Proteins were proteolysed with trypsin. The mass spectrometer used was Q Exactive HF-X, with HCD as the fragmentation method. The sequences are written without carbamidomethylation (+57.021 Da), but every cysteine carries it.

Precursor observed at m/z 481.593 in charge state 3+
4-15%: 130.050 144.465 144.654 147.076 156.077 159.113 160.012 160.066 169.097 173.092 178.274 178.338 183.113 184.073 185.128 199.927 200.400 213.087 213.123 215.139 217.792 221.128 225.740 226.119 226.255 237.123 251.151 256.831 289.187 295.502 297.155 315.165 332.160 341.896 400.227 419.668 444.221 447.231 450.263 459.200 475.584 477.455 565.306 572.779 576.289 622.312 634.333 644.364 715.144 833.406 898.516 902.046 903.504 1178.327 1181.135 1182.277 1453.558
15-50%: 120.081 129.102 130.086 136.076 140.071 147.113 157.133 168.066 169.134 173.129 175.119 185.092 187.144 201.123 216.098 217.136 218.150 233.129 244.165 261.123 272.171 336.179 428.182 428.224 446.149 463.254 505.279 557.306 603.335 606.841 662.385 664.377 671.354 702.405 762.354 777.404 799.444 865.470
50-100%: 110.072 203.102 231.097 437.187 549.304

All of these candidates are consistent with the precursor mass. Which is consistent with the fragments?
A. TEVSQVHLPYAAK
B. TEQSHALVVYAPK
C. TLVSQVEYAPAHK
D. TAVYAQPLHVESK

Selected: A, TEVSQVHLPYAAK.

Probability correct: 99%
Fragment assignments:
ion	m/z
imm. H	110.072
y1-H2O	129.102
y1-NH3	130.086
imm. Y	136.076
y1	147.113
y2-NH3	201.123
a2	203.102
b2-H2O	213.087
y2	218.150
b2	231.097
y3	289.187
int. VSQ-H2O	297.155
int. VSQ	315.165
int. PYA	332.160
y7^2	400.227
parent-H2O^3	475.584
y9-NH3^2	505.279
y5	549.304
y10^2	557.306
y11^2	606.841
y6	662.385
y7	799.444
y8	898.516